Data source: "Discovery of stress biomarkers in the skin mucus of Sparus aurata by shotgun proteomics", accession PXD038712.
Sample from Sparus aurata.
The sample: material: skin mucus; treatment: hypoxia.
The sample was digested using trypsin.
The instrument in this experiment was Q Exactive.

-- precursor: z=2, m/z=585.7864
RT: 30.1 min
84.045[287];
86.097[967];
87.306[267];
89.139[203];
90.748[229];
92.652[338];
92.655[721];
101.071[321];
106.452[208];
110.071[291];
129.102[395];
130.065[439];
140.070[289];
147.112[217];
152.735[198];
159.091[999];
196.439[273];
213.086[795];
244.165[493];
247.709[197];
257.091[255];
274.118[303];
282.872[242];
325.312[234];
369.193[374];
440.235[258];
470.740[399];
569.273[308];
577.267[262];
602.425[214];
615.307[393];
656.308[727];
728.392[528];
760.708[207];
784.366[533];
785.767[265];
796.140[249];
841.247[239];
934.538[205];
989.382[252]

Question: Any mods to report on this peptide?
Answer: Nope.

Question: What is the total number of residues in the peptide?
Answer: 10 amino acid residues.

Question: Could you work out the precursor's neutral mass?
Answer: (m/z − 1.00728) × 2 = 1169.558 Da.

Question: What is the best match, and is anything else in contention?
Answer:
1. WSLQSEAHGR | 0.99

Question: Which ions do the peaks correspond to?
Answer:
369.19 → y3
440.24 → y4
569.27 → y5
656.31 → y6
784.37 → y7
274.12 → b2
577.27 → parent-17^2
84.05 → immonium E-18
86.10 → immonium L/I
101.07 → immonium Q
110.07 → immonium H
159.09 → immonium W

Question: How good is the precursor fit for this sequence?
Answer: The computed m/z is 585.7862; the error is therefore +0.4 ppm.

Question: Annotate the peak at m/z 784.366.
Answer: mz=784.366; ion=y7; description=the last 7 residues (QSEAHGR), charge 1+